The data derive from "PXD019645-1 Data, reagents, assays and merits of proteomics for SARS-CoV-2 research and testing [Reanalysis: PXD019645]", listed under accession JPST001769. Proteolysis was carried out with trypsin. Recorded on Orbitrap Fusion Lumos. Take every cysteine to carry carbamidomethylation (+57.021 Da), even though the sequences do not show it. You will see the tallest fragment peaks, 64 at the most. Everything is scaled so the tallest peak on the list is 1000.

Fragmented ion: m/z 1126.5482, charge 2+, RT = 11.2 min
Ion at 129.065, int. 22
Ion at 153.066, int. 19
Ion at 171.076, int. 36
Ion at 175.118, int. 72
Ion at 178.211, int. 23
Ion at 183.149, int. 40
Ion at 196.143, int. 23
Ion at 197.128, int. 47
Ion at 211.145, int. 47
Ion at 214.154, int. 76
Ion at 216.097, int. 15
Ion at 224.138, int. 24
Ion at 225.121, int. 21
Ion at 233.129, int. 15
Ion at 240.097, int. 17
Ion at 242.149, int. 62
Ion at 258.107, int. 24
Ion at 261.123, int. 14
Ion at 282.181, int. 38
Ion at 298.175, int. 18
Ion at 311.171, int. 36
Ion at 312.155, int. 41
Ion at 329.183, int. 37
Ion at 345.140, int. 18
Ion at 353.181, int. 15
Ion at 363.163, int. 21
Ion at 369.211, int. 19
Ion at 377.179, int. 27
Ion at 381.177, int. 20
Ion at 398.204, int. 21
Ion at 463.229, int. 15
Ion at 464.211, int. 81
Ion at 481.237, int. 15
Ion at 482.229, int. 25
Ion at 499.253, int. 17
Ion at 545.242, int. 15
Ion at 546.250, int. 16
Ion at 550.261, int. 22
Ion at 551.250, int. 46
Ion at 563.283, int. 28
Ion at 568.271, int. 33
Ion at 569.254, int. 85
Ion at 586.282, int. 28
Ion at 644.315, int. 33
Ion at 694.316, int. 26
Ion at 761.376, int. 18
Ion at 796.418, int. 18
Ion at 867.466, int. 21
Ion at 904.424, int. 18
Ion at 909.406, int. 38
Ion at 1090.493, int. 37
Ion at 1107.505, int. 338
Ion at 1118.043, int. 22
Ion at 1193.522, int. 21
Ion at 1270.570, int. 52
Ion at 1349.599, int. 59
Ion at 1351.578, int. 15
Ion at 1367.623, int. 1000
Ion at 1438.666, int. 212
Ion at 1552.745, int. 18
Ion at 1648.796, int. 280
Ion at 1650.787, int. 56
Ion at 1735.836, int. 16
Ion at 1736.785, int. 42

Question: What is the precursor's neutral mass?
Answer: 2251.082 Da, the result of (m/z minus 1.00728) times 2.

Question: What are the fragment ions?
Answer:
175.12 y1 +R
377.18 y3 +SD
464.21 y4 +S
563.28 y5 +V
694.32 y6 +M
909.41 y8 +SQ
1107.51 y10 +PT
1270.57 y11 +Y
1367.62 y12 +P
1438.67 y13 +A
1648.80 y15 +PL
1735.84 y16 +S
242.15 b2 +QL
329.18 b3 +S
546.25 y5-NH3
1090.49 y10-NH3
1349.60 y12-H2O
224.14 b2-H2O
225.12 b2-NH3
311.17 b3-H2O
312.16 b3-NH3
398.20 b4-H2O
499.25 b5-H2O
586.28 b6-H2O
796.42 b8-H2O
867.47 b9-H2O
214.15 a2
1118.04 precursor-NH3^2+
183.15 int(PL-CO)
211.15 int(PL)
216.10 int(SQ)
233.13 int(PY-CO)
261.12 int(PY)
282.18 int(PLA)
298.18 int(SPL)
369.21 int(SPLA)
545.24 int(PTSQM)

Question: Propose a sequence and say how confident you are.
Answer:
1. QLSSTSPLAPYPTSQMVSSDR - near certain, 99%

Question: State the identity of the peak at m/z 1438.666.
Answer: The peak at m/z 1438.666 belongs to y13, i.e. the last 13 residues (APYPTSQMVSSDR), charge 1+.

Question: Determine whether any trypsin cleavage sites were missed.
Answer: No.

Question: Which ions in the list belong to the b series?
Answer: b2 and b3.

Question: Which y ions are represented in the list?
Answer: y1, y3, y4, y5, y6, y8, y10, y11, y12, y13, y15 and y16.